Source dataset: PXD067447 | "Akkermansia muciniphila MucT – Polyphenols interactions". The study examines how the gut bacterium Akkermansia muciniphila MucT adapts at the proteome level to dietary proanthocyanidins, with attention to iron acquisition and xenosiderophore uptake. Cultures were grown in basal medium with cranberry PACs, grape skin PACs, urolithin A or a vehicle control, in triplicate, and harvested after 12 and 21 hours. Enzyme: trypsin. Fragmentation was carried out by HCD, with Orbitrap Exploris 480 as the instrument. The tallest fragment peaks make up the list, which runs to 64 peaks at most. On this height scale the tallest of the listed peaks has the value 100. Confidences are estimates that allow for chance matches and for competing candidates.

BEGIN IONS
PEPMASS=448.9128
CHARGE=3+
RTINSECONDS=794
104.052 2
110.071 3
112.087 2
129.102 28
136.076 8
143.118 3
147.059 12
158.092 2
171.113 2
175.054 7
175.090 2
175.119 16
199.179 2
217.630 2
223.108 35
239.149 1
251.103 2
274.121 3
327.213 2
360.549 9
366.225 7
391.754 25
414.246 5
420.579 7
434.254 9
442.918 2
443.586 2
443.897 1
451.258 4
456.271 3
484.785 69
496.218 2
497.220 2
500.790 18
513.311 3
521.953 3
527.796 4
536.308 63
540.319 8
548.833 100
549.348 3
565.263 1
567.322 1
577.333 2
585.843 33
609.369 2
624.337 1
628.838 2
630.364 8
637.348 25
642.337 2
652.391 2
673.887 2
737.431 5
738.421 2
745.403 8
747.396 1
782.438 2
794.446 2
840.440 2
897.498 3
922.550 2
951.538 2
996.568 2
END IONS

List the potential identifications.
ACVAVRPVDMKR
Confidence: secure

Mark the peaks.
| m/z | ion |
|---|---|
| 536.308 | y9++ |
| 585.843 | y10++ |
| 637.348 | y11++ |
| 500.790 | y8++ |
| 175.119 | y1 |
| 147.059 | a2 |
| 434.254 | y3 |
| 745.403 | y6 |
| 175.054 | b2 |
| 527.796 | y9-NH3++ |
| 451.258 | y7++ |
| 274.121 | b3 |
| 577.333 | y10-NH3++ |
| 628.838 | y11-NH3++ |
| 112.087 | imm R-NH3 |
| 104.052 | imm M |
| 327.213 | AVR internal |
| 158.092 | y1-NH3 |
| 217.630 | y3++ |